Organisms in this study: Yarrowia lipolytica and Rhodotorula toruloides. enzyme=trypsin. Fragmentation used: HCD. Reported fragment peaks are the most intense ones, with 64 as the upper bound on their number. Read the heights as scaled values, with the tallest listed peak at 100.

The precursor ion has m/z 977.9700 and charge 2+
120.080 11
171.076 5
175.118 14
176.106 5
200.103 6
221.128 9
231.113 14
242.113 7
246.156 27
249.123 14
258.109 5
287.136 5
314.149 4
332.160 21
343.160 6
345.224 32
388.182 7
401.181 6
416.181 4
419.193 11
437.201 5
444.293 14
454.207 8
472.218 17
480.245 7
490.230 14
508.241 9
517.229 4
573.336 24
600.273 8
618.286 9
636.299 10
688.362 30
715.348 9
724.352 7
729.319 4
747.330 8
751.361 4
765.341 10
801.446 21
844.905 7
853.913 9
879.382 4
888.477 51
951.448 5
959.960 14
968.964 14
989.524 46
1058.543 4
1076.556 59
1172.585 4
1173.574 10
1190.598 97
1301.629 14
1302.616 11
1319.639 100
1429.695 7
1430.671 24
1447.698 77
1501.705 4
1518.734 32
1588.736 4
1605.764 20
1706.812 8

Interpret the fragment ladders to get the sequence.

The precursor sits at m/z 977.9700 with charge 2+, so the neutral mass is 1953.925 Da.

y ladder from the C-terminus, baseline water + proton = 19.018:
y1 175.118: +156.100 = R
y2 246.156: +71.038 = A
y3 345.224: +99.068 = V
y4 444.293: +99.069 = V
y5 573.336: +129.043 = E
y6 688.362: +115.026 = D
y7 801.446: +113.084 = L/I
y8 888.477: +87.031 = S
y9 989.524: +101.047 = T
y10 1076.556: +87.032 = S
y11 1190.598: +114.042 = N
y12 1319.639: +129.041 = E
y13 1447.698: +128.059 = Q
y14 1518.734: +71.036 = A
y15 1605.764: +87.030 = S
y16 1706.812: +101.048 = T
Delta (MH+ - last y): 248.12 = a gap consistent with F + T

b-ion series, N-terminus onward, starting at 1.007 (a proton):
b2 249.123: +248.116 = a gap consistent with F + T
b4 437.201: +188.078 = a gap consistent with G + M, or S + T
b5 508.241: +71.040 = A
b6 636.299: +128.058 = Q
b7 765.341: +129.042 = E
b8 879.382: +114.041 = N

Combined: <gap 248.116>TSAQENSTSLDEVVAR. These steps give only the mass of each gap. I and L are not distinguished.

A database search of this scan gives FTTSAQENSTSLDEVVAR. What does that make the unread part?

The gap of 248.116 is FT, calculated 248.116.
Whole peptide: calculated 1953.928 Da, measured 1953.925.

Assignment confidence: 99%
Peak assignments: y1 at 175.12, y2 at 246.16, y3 at 345.22, y4 at 444.29, y5 at 573.34, y6 at 688.36, y7 at 801.45, y8 at 888.48, y9 at 989.52, y10 at 1076.56, y11 at 1190.60, y12 at 1319.64, y13 at 1447.70, y13++ at 724.35, y14 at 1518.73, y15 at 1605.76, y16 at 1706.81, y16++ at 853.91, b2 at 249.12, b4 at 437.20, b5 at 508.24, b6 at 636.30, b7 at 765.34, b8 at 879.38, y10-H2O at 1058.54, y11-H2O at 1172.59, y11-NH3 at 1173.57, y12-H2O at 1301.63, y12-NH3 at 1302.62, y13-H2O at 1429.70, y13-NH3 at 1430.67, y13-H2O++ at 715.35, y14-NH3 at 1501.71, y14-NH3++ at 751.36, y15-NH3 at 1588.74, y16-H2O++ at 844.91, b2-H2O at 231.11, b3-H2O at 332.16, b4-H2O at 419.19, b5-H2O at 490.23, b6-H2O at 618.29, b7-H2O at 747.33, a2 at 221.13, a5 at 480.25, precursor-H2O++ at 968.96, AQ internal at 200.10, QE internal at 258.11, SAQ internal at 287.14, TSAQ internal at 388.18, immonium F at 120.08